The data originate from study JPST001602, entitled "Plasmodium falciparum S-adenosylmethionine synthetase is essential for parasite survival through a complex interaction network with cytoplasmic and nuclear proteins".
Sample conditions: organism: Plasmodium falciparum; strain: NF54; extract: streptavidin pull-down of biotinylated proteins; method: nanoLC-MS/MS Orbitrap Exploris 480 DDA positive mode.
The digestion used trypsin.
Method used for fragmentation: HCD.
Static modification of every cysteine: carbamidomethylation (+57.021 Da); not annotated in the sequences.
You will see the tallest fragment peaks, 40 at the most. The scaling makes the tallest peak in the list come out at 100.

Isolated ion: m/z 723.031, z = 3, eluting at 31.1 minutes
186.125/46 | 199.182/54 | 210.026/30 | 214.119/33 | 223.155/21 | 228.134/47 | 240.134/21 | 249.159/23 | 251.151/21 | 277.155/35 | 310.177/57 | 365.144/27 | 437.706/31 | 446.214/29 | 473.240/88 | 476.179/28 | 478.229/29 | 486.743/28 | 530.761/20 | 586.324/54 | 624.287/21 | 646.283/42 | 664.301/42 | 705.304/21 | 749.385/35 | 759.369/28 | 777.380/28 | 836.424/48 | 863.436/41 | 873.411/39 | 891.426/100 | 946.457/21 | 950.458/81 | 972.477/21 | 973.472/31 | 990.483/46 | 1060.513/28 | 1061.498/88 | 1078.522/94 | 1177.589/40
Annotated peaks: 310.177 y2; 473.240 y3; 586.324 y4; 749.385 y5; 836.424 y6; 950.458 y7; 1078.522 y8; 1177.589 y9; 664.301 b5; 777.380 b6; 891.426 b7; 446.214 b7++; 990.483 b8; 1060.513 y8-H2O; 1061.498 y8-NH3; 530.761 y8-H2O++; 946.457 y15-H2O++; 240.134 b2-H2O; 646.283 b5-H2O; 759.369 b6-H2O; 873.411 b7-H2O; 437.706 b7-NH3++; 972.477 b8-H2O; 973.472 b8-NH3; 486.743 b8-H2O++; 186.125 internal NV-CO; 214.119 internal NV; 228.134 internal IN; 249.159 internal YI-CO; 277.155 internal YI; 365.144 internal NSY; 478.229 internal NSYL
Candidates:
  EKENYINVVQNSYLYYK - 99%
Modifications: none | Elemental formula: C100H147N23O31 | Intensity explained: 85% | Backbone bonds with an ion: 11 of 16 | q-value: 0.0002 | Observed mass: 2166.071 Da